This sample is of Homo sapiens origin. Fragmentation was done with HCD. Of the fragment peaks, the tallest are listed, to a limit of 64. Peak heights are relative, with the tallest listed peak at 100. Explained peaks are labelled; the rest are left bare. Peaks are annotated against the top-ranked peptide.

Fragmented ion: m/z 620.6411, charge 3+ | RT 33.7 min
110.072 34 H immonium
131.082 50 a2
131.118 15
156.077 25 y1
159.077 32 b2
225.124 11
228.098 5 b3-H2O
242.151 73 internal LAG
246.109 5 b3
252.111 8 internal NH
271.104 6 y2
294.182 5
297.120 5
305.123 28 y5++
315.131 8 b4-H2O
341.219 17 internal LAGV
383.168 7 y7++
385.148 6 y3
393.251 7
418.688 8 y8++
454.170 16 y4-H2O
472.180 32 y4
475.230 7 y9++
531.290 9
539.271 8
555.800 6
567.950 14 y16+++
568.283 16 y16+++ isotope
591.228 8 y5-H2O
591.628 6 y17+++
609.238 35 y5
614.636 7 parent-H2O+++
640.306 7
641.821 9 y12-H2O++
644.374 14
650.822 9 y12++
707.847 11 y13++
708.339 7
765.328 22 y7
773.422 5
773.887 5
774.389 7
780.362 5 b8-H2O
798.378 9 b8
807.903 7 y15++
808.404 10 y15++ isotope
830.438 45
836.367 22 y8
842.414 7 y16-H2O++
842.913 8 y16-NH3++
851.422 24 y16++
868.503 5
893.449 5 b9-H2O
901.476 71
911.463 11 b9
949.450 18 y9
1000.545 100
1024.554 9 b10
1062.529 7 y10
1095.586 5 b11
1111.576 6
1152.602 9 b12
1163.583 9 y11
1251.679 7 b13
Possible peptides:
- SASSLNHTILAGVHSNDH	99%
Formula: C77H122N26O28
Monoisotopic mass: 1858.8922 Da
Protein match: Lysophosphatidic acid receptor 1 (LPAR1, Q92633)
Precursor neutral mass: 1858.901 Da
Order not shown by the fragments: S4-L5